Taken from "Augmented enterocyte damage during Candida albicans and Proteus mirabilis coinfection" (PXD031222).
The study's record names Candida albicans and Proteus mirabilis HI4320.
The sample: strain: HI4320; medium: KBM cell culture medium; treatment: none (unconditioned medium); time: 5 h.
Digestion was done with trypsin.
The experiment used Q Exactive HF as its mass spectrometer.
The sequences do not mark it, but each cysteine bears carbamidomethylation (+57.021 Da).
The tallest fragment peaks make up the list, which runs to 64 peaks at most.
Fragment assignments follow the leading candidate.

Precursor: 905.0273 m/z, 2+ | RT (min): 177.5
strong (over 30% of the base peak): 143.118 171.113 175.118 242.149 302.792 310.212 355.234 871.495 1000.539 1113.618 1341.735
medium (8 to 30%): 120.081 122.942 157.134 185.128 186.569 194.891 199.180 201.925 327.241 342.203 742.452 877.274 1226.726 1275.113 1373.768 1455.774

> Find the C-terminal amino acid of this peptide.
Arginine, written R.

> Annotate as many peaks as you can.
175.118 → y1
742.452 → y7
871.495 → y8
1000.539 → y9
1113.618 → y10
1341.735 → y12
171.113 → b2
242.149 → b3
355.234 → b4
143.118 → a2
157.134 → LA-CO internal
185.128 → LA internal
342.203 → LLD internal

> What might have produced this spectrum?
- GLALLDLIEEGNLGLIR	99%

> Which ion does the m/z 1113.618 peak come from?
Assignment for m/z 1113.618: y10, i.e. the last 10 residues (IEEGNLGLIR), charge 1+.

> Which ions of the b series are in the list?
b2, b3 and b4.

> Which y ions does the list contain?
y1, y7, y8, y9, y10 and y12.